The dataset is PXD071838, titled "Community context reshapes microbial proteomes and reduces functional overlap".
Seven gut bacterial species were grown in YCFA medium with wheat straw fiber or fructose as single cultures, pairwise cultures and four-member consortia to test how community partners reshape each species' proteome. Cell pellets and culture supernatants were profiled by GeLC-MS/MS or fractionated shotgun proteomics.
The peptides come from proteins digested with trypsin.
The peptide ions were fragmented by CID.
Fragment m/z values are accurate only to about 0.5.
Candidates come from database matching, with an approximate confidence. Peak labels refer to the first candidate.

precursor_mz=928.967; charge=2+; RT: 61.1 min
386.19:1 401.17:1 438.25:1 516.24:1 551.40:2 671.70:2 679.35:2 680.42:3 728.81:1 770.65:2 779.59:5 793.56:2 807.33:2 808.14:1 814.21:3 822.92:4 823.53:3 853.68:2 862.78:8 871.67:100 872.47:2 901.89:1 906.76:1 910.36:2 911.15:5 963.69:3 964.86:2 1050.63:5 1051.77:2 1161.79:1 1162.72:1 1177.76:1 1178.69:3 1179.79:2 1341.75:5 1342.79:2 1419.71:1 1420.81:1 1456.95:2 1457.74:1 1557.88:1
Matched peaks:
438.25  y3
551.40  y4
680.42  y5
793.56  y6
963.69  y8
1050.63  y9
1178.69  y10
1341.75  y11
779.59  y13++
822.92  y14++
871.67  y15++
401.17  b4
516.24  b5
679.35  b6
807.33  b7
1419.71  b13
770.65  y13-H2O++
808.14  b7 iso1
964.86  y8 iso1
1051.77  y9 iso1
1179.79  y10 iso1
1342.79  y11 iso1
1420.81  b13 iso1
Suggested sequence: DPSTDYQSGLLELYKK 99%
Monoisotopic mass: 1855.9204 Da; Explained intensity: 79%; Bond coverage: 12 of 15; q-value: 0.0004; From protein: DNA-directed RNA polymerase subunit beta (rpoB, A0A1M5ZRY5); Position in protein: 228-243; Precursor neutral mass: 1855.919 Da